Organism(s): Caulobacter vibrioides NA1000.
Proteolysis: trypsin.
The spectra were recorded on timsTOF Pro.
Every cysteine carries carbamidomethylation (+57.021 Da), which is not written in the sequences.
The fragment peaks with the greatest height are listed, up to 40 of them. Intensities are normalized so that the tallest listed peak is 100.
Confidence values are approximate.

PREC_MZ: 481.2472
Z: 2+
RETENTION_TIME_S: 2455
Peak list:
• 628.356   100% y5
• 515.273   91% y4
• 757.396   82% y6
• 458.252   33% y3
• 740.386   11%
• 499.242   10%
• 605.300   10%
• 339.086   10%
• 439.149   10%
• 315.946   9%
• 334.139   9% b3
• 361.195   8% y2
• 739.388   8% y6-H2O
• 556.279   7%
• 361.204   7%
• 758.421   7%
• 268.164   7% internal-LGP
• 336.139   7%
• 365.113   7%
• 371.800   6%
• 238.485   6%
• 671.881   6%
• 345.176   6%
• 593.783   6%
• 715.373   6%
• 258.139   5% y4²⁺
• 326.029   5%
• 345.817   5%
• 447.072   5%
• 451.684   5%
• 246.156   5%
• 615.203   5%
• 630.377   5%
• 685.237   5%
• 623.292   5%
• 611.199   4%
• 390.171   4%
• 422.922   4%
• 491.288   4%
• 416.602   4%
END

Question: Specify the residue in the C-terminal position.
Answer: Residue: arginine (R).

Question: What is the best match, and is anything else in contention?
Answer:
1. GFELGPWR	0.99

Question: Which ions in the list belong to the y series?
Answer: y2, y3, y4, y5 and y6.

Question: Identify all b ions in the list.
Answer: b3.

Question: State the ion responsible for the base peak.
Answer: Ion: y5. m/z: 628.356. Corresponds to the last 5 residues (LGPWR), charge 1+.

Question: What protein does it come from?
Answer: Anti-sigma factor, ChrR-family (chrR, A0A0H3C6C8), residues 98 to 105.